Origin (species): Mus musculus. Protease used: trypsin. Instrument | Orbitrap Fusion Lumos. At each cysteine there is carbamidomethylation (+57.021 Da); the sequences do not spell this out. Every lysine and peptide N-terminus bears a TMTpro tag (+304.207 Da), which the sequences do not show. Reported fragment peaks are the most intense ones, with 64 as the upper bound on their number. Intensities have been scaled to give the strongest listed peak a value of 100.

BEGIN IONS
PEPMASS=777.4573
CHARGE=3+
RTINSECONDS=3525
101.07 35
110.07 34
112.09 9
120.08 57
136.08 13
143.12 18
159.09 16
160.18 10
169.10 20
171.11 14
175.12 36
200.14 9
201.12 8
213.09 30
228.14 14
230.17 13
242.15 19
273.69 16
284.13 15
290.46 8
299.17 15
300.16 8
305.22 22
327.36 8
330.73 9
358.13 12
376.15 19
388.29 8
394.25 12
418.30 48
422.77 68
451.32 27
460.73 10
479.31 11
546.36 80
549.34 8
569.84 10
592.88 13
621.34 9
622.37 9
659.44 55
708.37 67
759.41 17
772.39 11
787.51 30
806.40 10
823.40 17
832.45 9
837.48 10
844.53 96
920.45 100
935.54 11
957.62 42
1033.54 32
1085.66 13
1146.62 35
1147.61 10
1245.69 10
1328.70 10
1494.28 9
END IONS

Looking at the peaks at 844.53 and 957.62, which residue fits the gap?
The residue mass of leucine or isoleucine (L/I) is 113.08, which matches the gap of 113.09.

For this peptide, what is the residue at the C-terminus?
Arginine, symbol R.

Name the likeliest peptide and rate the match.
IQLQGLQVLLPDYLQER
Est. probability: 99%
Could also be: none close

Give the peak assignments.
101.07: Imm-Q
112.09: Imm-R-NH3
136.08: Imm-Y
143.12: int(GL-CO)
171.11: int(GL)
175.12: y1
200.14: int(QV-CO)
213.09: int(PD)
228.14: int(QV)
242.15: int(QL)
299.17: int(LQG)
305.22: intact tag
376.15: int(PDY)
418.30: b1
460.73: y7++
546.36: b2
659.44: b3
708.37: y5
787.51: b4
823.40: y6
844.53: b5
920.45: y7
957.62: b6
1033.54: y8
1085.66: b7
1146.62: y9
1245.69: y10

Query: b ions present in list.
b1, b2, b3, b4, b5, b6 and b7.

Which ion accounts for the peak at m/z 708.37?
It is y5 at m/z 708.37: the last 5 residues (YLQER), charge 1+.

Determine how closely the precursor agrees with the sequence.
The theoretical value, m/z 777.4516, yields a relative error of +7.3 ppm.

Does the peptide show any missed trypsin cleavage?
It has none.